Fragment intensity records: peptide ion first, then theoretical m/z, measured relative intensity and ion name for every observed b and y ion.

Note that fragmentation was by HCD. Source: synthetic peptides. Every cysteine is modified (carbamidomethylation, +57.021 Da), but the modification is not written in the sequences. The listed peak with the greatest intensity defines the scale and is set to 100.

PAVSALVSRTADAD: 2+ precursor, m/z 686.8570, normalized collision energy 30
* 134.04 ... 6 y1+
* 169.10 ... 100 b2+
* 205.08 ... 7 y2+
* 268.17 ... 45 b3+
* 355.20 ... 14 b4+
* 426.23 ... 23 b5+
* 441.26 ... 3 b9++
* 491.79 ... 5 b10++
* 539.32 ... 18 b6+
* 584.82 ... 29 b12++
* 620.34 ... 9 b13++
* 638.39 ... 6 b7+
* 725.42 ... 29 b8+
* 735.33 ... 37 y7+
* 834.40 ... 60 y8+
* 881.52 ... 5 b9+
* 947.48 ... 48 y9+
* 1018.52 ... 29 y10+
* 1053.61 ... 7 b11+
* 1105.55 ... 88 y11+
* 1168.63 ... 5 b12+
* 1204.62 ... 37 y12+
* 1275.65 ... 18 y13+

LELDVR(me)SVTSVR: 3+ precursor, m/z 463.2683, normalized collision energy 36
* 175.12 ... 13 y1+
* 243.13 ... 10 b2+
* 361.22 ... 1 y3+
* 409.75 ... 2 y7++
* 459.28 ... 100 y8++
* 462.27 ... 4 y4+
* 516.79 ... 12 y9++
* 561.34 ... 2 y5+
* 573.34 ... 30 y10++
* 637.86 ... 30 y11++
* 648.37 ... 14 y6+

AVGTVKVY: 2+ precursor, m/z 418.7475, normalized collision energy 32
* 171.11 ... 100 b2+
* 182.08 ... 37 y1+
* 228.13 ... 10 b3+
* 281.15 ... 13 y2+
* 329.18 ... 6 b4+
* 383.23 ... 1 y7++
* 409.24 ... 75 y3+
* 508.31 ... 18 y4+
* 556.35 ... 2 b6+
* 609.36 ... 6 y5+
* 655.41 ... 5 b7+
* 666.38 ... 53 y6+
* 765.45 ... 2 y7+

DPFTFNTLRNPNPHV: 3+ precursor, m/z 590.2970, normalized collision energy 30
* 118.09 ... 2 y1+
* 213.09 ... 30 b2+
* 255.15 ... 8 y2+
* 282.15 ... 2 y5++
* 352.20 ... 34 y3+
* 360.16 ... 16 b3+
* 417.22 ... 2 y7++
* 461.20 ... 8 b4+
* 473.76 ... 4 y8++
* 524.29 ... 6 y9++
* 563.29 ... 7 y5+
* 581.31 ... 22 y10++
* 603.80 ... 4 b10++
* 652.33 ... 5 b11++
* 654.84 ... 58 y11++
* 677.34 ... 4 y6+
* 705.37 ... 100 y12++
* 778.90 ... 72 y13++
* 833.44 ... 3 y7+
* 946.52 ... 2 y8+
* 1047.57 ... 2 y9+
* 1161.61 ... 2 y10+
* 1206.59 ... 7 b10+

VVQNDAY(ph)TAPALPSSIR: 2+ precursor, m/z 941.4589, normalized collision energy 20
* 175.12 ... 3 y1+
* 199.14 ... 2 b2+
* 327.20 ... 7 b3+
* 375.24 ... 1 y3+
* 441.25 ... 4 b4+
* 556.27 ... 7 b5+
* 559.32 ... 100 y5+
* 627.31 ... 7 b6+
* 672.40 ... 10 y6+
* 743.44 ... 3 y7+
* 778.36 ... 5 y14++
* 840.49 ... 99 y8+
* 842.39 ... 32 y15++
* 870.34 ... 14 b7+
* 891.92 ... 3 y16++
* 911.53 ... 17 y9+
* 971.39 ... 11 b8+
* 1012.58 ... 20 y10+
* 1042.42 ... 53 b9+
* 1210.51 ... 8 b11+
* 1255.61 ... 14 y11+
* 1323.60 ... 41 b12+
* 1326.65 ... 11 y12+
* 1441.67 ... 6 y13+
* 1555.72 ... 7 y14+

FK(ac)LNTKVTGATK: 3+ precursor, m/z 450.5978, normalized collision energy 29
* 147.11 ... 22 y1+
* 248.16 ... 19 y2+
* 273.16 ... 3 b4++
* 318.18 ... 59 b2+
* 352.72 ... 4 y7++
* 376.22 ... 20 y4+
* 387.73 ... 3 b6++
* 403.24 ... 8 y8++
* 431.27 ... 16 b3+
* 437.26 ... 6 b7++
* 460.26 ... 28 y9++
* 477.27 ... 54 y5+
* 516.30 ... 2 b9++
* 516.81 ... 100 y10++
* 545.31 ... 7 b4+
* 551.82 ... 2 b10++
* 576.34 ... 60 y6+
* 601.86 ... 88 y11++
* 646.36 ... 9 b5+
* 704.43 ... 12 y7+
* 774.45 ... 3 b6+
* 805.48 ... 14 y8+
* 873.52 ... 2 b7+
* 919.52 ... 12 y9+
* 1032.60 ... 2 y10+

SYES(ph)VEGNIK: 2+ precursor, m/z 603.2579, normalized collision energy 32
* 147.11 ... 63 y1+
* 251.10 ... 64 b2+
* 260.20 ... 20 y2+
* 374.24 ... 9 y3+
* 380.15 ... 8 b3+
* 431.26 ... 82 y4+
* 560.30 ... 100 y5+
* 659.37 ... 23 y6+
* 826.37 ... 37 y7+
* 955.41 ... 13 y8+